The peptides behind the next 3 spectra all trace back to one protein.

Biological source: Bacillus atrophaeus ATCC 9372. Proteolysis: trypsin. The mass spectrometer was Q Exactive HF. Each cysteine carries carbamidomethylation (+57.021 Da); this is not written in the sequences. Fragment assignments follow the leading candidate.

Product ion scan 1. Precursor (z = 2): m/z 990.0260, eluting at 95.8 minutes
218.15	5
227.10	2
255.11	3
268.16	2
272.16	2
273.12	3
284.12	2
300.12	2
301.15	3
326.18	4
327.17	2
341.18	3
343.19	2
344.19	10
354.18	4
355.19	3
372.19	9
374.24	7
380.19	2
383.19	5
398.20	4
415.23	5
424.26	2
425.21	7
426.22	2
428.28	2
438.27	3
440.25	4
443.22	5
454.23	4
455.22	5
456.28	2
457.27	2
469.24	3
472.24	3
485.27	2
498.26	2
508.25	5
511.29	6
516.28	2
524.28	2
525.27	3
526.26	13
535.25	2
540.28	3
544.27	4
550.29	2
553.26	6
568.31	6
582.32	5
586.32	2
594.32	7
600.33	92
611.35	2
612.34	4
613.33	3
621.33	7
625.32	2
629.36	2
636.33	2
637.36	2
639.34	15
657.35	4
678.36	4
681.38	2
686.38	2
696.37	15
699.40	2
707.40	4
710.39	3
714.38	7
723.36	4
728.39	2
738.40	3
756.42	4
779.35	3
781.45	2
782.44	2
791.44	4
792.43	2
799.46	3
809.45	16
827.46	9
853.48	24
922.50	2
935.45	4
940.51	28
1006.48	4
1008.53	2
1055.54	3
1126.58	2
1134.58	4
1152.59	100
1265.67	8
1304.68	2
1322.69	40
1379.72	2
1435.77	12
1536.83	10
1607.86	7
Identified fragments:
218.15,y2 +AK
374.24,y4 +GV
600.33,y6 +PE
699.40,y7 +V
756.42,y8 +G
853.48,y9 +P
940.51,y10 +S
1055.54,y11 +D
1152.59,y12 +P
1265.67,y13 +L
1322.69,y14 +G
1435.77,y15 +L
1536.83,y16 +T
1607.86,y17 +A
273.12,b4
372.19,b5 +V
443.22,b6 +A
544.27,b7 +T
657.35,b8 +L
714.38,b9 +G
827.46,b10 +L
1126.58,b13 +PDS
1379.72,b16 +PGV
485.27,y5-H2O
582.32,y6-H2O
922.50,y10-H2O
1134.58,y12-H2O
1304.68,y14-H2O
255.11,b4-H2O
354.18,b5-H2O
425.21,b6-H2O
526.26,b7-H2O
639.34,b8-H2O
696.37,b9-H2O
809.45,b10-H2O
344.19,a5
415.23,a6
516.28,a7
629.36,a8
686.38,a9
799.46,a10
227.10,int PE
268.16,int GLP
272.16,int VAT
284.12,int PEG
300.12,int PDS
301.15,int GSGV
341.18,int SPGV
343.19,int ATLG
383.19,int GLPD
454.23,int PEGVA
553.26,int PDSPGV
First choice: AGSGVATLGLPDSPGVPEGVAK
Posterior probability: 99%

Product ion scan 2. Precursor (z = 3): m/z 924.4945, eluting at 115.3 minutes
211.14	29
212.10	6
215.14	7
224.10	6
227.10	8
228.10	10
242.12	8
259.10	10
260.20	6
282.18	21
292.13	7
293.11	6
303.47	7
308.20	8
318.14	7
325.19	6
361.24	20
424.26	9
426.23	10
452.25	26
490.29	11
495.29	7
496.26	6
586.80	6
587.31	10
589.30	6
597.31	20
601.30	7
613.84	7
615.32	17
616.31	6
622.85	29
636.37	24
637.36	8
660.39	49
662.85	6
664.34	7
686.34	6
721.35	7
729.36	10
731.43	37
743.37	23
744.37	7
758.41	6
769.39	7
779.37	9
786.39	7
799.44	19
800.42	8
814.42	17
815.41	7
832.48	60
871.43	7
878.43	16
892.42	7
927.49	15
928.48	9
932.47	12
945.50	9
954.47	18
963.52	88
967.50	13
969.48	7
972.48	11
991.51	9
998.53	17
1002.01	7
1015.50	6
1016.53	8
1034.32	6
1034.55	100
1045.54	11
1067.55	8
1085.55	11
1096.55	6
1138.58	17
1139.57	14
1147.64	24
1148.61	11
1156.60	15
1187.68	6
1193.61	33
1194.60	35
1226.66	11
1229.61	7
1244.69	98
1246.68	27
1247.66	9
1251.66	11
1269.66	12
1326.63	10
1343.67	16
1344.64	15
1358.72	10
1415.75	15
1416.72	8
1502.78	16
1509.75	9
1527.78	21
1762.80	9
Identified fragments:
260.20,y2 +LK
361.24,y3 +T
490.29,y4 +E
660.39,y6 +GL
731.43,y7 +A
832.48,y8 +T
963.52,y9 +M
1034.55,y10 +A
1147.64,y11 +L
1244.69,y12 +P
622.85,y12^2
1415.75,y14 +GN
1502.78,y15 +S
282.18,b3 +IAP
426.23,b5 +SG
636.37,b7 +PI
799.44,b8 +Y
927.49,b9 +Q
998.53,b10 +A
1156.60,b12 +GT
1527.78,b16
945.50,y9-H2O
1016.53,y10-H2O
613.84,y12-H2O^2
1193.61,y24-NH3^2
1138.58,b12-H2O
1139.57,b12-NH3
1509.75,b16-H2O
211.14,int PI
212.10,int NP
215.14,int TL
224.10,int PSG-H2O
242.12,int PSG
259.10,int SGN
292.13,int YQ
325.19,int NPL
452.25,int PSGPI
First choice: IAPSGPIYQAGTLSGNPLAMTAGLETLK
Posterior probability: 99%

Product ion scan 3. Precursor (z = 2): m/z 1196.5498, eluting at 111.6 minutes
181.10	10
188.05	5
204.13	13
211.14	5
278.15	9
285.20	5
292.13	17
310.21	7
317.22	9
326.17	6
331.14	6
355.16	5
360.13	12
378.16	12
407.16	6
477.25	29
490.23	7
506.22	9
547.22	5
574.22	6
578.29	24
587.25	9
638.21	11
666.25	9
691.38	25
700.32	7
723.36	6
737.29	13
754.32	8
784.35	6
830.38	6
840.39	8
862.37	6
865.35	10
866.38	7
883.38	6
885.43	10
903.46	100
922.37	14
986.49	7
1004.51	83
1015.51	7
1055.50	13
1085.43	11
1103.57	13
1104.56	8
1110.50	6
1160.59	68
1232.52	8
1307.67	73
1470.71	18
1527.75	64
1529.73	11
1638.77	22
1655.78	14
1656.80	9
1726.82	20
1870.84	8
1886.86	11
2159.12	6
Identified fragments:
204.13,y2 +GK
317.22,y3 +L
477.25,y4 +C
578.29,y5 +T
691.38,y6 +L
903.46,y8 +PD
1004.51,y9 +T
1103.57,y10 +V
1160.59,y11 +G
1307.67,y12 +F
1470.71,y13 +Y
1527.75,y14 +G
1655.78,y15 +Q
1726.82,y16 +A
1886.86,y17 +C
378.16,b3 +VDY
506.22,b4 +Q
666.25,b5 +C
737.29,b6 +A
865.35,b7 +Q
922.37,b8 +G
1085.43,b9 +Y
885.43,y8-H2O
986.49,y9-H2O
1638.77,y15-NH3
292.13,int YQ
326.17,int PDL
331.14,int CLG
360.13,int QCA
407.16,int DYQ
587.25,int PDLTC
First choice: VDYQCAQGYFGVTPDLTCLGK
Posterior probability: 99%

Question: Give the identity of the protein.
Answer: Glutamate-1-semialdehyde 2,1-aminomutase (hemL, A0ABM5LZJ0).

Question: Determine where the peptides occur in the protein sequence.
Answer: AGSGVATLGLPDSPGVPEGVAK (156-177), VDYQCAQGYFGVTPDLTCLGK (248-268), IAPSGPIYQAGTLSGNPLAMTAGLETLK (289-316).

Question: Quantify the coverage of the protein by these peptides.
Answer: 71 of its 430 residues (17%).